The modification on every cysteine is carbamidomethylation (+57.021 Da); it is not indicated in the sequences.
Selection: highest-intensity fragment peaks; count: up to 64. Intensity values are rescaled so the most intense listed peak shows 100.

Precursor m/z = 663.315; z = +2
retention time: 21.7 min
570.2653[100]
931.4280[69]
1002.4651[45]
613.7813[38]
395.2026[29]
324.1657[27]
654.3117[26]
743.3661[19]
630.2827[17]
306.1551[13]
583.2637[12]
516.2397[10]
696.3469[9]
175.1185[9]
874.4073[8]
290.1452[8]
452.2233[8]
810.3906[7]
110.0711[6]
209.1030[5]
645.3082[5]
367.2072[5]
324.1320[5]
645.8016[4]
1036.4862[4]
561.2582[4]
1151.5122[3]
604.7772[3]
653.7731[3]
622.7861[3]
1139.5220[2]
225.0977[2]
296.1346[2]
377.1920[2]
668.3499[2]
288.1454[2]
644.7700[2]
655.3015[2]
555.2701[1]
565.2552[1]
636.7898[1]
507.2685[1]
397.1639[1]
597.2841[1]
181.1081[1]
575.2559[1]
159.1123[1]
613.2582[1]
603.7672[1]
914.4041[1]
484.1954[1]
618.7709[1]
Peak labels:
110.0711,Imm-H
159.1123,a2
175.1185,y1
181.1081,internal HA-CO
209.1030,internal HA
225.0977,internal SH
290.1452,y2
296.1346,internal SHA
306.1551,b3-H2O
324.1657,b3
367.2072,a4
377.1920,b4-H2O
395.2026,b4
397.1639,internal HAGM
452.2233,b5
516.2397,y4
555.2701,a6
561.2582,y10-H2O++
565.2552,b6-H2O
570.2653,y10++
583.2637,b6
604.7772,y11-H2O++
613.2582,y5-NH3
613.7813,y11++
630.2827,y5
654.3117,precursor-H2O++
668.3499,a7
696.3469,b7
743.3661,y6
810.3906,b8
874.4073,y7
914.4041,y8-NH3
931.4280,y8
1002.4651,y9
1036.4862,b10
1139.5220,y10
1151.5122,b11
Suggested sequence: VSHAGMINPEDR (99%)
Mods: none | Calculated mass: 1324.6194 Da

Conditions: Recorded for this sample: run type: standard. Fragmentation was done with HCD. Source: synthetic peptides.